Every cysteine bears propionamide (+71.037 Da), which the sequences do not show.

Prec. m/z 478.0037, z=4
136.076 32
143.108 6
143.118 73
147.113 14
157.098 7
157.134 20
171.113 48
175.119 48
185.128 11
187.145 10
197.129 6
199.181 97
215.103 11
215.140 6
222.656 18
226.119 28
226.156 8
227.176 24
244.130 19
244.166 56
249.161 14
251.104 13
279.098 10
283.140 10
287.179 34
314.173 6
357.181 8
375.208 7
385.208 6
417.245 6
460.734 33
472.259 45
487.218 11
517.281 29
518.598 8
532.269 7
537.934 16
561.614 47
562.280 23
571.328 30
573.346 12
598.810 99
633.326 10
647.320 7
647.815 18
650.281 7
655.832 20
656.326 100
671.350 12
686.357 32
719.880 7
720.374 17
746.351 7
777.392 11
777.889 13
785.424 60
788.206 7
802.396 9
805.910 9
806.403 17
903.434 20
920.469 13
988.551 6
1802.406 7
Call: ILAGDKN[Deamidated]YITMDELRR 0.95
Mods: deamidation on N7
Matched intensity: 57%
Bond coverage: 11 of 15
Species: Homo sapiens
Residues whose order the peaks leave open: T10-D12, L14-R15
Peak assignments: y10^2 = 656.326, y9^2 = 598.810, a2 = 199.181, y1 = 175.119, y14^3 = 561.614, y4^2 = 287.179, y7^2 = 460.734, Imm-Y = 136.076, y8^2 = 517.281, b2 = 227.176, int. LA-28 = 157.134, y7-17 = 903.434, int. DK = 244.130, y10-17^2 = 647.815, y3^2 = 222.656, y11^2 = 720.374, y13^2 = 806.403, y13^3 = 537.934, y7 = 920.469, y12^2 = 777.889, int. N[Deamidated]Y-28 = 251.104, y5-17 = 671.350, y4 = 573.346, int. LA = 185.128, int. IT-28 = 187.145, int. N[Deamidated]Y = 279.098, y6-17 = 802.396, int. LAGD = 357.181, y10-18^2 = 647.320, int. IT-18 = 197.129, int. IT = 215.140

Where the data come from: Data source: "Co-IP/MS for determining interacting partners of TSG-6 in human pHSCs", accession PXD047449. The specimen is from Homo sapiens. Conditions of this sample: material: primary hepatic stellate cells; treatment: vehicle (PBS); time: 2 h; extract: anti-His tag co-immunoprecipitation. Proteins were cut into peptides with trypsin. Acquisition details: instrument Orbitrap Fusion, fragmentation HCD.